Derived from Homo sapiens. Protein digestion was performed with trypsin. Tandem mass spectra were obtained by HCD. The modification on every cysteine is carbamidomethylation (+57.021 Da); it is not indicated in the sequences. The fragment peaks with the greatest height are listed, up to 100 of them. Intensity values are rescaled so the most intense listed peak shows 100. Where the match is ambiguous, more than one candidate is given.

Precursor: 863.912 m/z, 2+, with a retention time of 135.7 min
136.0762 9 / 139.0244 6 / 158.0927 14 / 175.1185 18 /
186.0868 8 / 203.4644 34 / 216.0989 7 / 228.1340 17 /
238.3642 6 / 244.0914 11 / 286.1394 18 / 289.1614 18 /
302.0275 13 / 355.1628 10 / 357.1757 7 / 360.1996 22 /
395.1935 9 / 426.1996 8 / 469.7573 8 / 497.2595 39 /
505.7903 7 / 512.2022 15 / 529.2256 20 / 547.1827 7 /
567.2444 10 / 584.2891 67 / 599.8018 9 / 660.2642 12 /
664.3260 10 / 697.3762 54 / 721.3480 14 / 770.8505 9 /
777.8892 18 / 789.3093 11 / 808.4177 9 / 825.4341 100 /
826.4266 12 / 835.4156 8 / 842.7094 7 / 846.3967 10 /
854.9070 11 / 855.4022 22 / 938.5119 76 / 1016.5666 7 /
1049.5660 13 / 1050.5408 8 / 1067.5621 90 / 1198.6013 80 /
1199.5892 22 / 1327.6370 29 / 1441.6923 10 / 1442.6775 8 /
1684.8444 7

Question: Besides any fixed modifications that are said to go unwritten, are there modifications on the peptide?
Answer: None.

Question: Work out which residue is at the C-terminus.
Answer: It is arginine (R).

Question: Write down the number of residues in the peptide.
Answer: Its length is 15 residues.

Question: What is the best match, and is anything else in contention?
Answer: GDLNEMEIQLSHANR
Conf.: 0.99

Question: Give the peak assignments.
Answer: y7 825.4341, y9 1067.5621, y10 1198.6013, y8 938.5119, y5 584.2891, y6 697.3762, y4 497.2595, y11 1327.6370, y3 360.1996, precursor-NH3++ 855.4022, b5 529.2256, b3 286.1394, y2 289.1614, y1 175.1185, y13++ 777.8892, int LN 228.1340, b5-NH3 512.2022, y12++ 721.3480, y1-NH3 158.0927, b6 660.2642, precursor-H2O++ 854.9070, int NE 244.0914, b7 789.3093, y11++ 664.3260, y12 1441.6923, y10++ 599.8018, y7-NH3 808.4177, y9-NH3 1050.5408, int AN 186.0868, y8++ 469.7573, int NE-CO 216.0989, int LNE 357.1757

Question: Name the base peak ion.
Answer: What appears at m/z 825.4341 is y7, namely the last 7 residues (QLSHANR), charge 1+.